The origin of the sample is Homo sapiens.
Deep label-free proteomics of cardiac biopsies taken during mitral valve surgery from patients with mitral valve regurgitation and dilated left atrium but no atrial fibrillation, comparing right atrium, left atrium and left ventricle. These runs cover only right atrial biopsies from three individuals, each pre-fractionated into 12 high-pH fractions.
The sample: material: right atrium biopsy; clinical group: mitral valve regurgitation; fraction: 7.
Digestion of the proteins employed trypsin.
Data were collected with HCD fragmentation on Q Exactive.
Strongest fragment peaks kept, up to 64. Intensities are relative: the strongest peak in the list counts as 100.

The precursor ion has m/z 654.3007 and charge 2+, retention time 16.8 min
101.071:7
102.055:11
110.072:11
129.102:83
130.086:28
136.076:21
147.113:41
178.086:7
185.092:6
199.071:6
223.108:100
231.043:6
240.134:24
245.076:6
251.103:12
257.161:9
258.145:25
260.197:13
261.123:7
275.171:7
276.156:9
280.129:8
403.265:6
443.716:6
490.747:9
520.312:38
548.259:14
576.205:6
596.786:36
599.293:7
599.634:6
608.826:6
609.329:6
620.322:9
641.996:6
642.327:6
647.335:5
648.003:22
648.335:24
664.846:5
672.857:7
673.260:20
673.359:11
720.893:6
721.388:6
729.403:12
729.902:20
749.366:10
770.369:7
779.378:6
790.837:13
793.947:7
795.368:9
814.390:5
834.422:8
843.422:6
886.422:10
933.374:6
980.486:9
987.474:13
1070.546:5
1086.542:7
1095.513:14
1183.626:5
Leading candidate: DPN(+0.98)GKC(+57.02)DPYIK
Reliability: near certain
Formula: C56H86N14O20S; Monoisotopic mass: 1306.5864 Da; Precursor error: +0.4 ppm; Bond coverage: 8 of 10; Source protein: Dysferlin (DYSF, O75923); Measured neutral mass: 1306.587 Da
Marked peaks: [(129.10, "y1-H2O"), (130.09, "y1-NH3"), (136.08, "imm. Y"), (147.11, "y1"), (185.09, "a2"), (260.20, "y2"), (490.75, "y8(2+)"), (520.31, "y4"), (548.26, "y9(2+)"), (596.79, "y10(2+)"), (673.26, "b6"), (795.37, "y6"), (980.49, "y8"), (1095.51, "y9")]